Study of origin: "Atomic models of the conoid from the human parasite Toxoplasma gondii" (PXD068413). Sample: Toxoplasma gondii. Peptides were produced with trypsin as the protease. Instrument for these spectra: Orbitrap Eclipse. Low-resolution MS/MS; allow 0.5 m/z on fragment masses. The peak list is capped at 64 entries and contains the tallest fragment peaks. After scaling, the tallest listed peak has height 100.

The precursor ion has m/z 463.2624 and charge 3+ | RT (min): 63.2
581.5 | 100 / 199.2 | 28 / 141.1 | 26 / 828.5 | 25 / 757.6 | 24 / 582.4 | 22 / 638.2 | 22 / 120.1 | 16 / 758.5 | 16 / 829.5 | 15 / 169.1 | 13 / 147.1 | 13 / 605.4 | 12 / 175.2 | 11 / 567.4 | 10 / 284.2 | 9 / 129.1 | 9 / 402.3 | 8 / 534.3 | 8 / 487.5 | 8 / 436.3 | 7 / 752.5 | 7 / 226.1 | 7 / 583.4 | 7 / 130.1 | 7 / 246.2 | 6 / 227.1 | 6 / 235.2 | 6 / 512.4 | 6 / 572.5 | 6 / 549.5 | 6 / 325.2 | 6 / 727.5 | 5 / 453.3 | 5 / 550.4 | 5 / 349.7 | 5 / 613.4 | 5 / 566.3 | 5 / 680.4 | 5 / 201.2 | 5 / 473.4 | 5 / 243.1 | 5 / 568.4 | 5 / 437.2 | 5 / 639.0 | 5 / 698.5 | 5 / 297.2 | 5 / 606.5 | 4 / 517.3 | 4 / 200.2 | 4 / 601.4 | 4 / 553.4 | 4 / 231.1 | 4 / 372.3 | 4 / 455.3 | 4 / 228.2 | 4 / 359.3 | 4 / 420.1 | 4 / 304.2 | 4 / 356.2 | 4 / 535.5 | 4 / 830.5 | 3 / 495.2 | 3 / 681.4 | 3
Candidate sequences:
- LIGMTELIDARR (prob. 99%)
PTMs: none | Molecular formula: C59H106N18O18S | Calculated monoisotopic mass: 1386.7653 Da | Precursor error: +0.0 ppm | Intensity explained: 32% | Backbone bonds with an ion: 8 of 11 | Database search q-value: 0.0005 | Source protein: Uncharacterized protein (TGME49_257300, S8GBP5) | Protein positions: 650-661 | Taxon: Toxoplasma gondii | Observed mass: 1386.765 Da | Order not fixed by the main ion series: T5-E6, A10-R11
Fragment matches:
581.5 | 100 y10^2 / 199.2 | 28 a2 / 141.1 | 26 ? / 828.5 | 25 ? / 757.6 | 24 ? / 582.4 | 22 ? / 638.2 | 22 y11^2 / 120.1 | 16 ? / 758.5 | 16 ? / 829.5 | 15 ? / 169.1 | 13 ? / 147.1 | 13 ? / 605.4 | 12 ? / 175.2 | 11 y1 / 567.4 | 10 ? / 284.2 | 9 b3 / 129.1 | 9 ? / 402.3 | 8 y3 / 534.3 | 8 ? / 487.5 | 8 y8^2 / 436.3 | 7 ? / 752.5 | 7 ? / 226.1 | 7 ? / 583.4 | 7 ? / 130.1 | 7 ? / 246.2 | 6 ? / 227.1 | 6 ? / 235.2 | 6 ? / 512.4 | 6 ? / 572.5 | 6 ? / 549.5 | 6 ? / 325.2 | 6 ? / 727.5 | 5 ? / 453.3 | 5 ? / 550.4 | 5 ? / 349.7 | 5 ? / 613.4 | 5 ? / 566.3 | 5 ? / 680.4 | 5 ? / 201.2 | 5 ? / 473.4 | 5 ? / 243.1 | 5 ? / 568.4 | 5 ? / 437.2 | 5 ? / 639.0 | 5 ? / 698.5 | 5 ? / 297.2 | 5 ? / 606.5 | 4 ? / 517.3 | 4 y4 / 200.2 | 4 ? / 601.4 | 4 ? / 553.4 | 4 ? / 231.1 | 4 ? / 372.3 | 4 y6^2 / 455.3 | 4 ? / 228.2 | 4 ? / 359.3 | 4 ? / 420.1 | 4 ? / 304.2 | 4 ? / 356.2 | 4 ? / 535.5 | 4 ? / 830.5 | 3 ? / 495.2 | 3 ? / 681.4 | 3 ?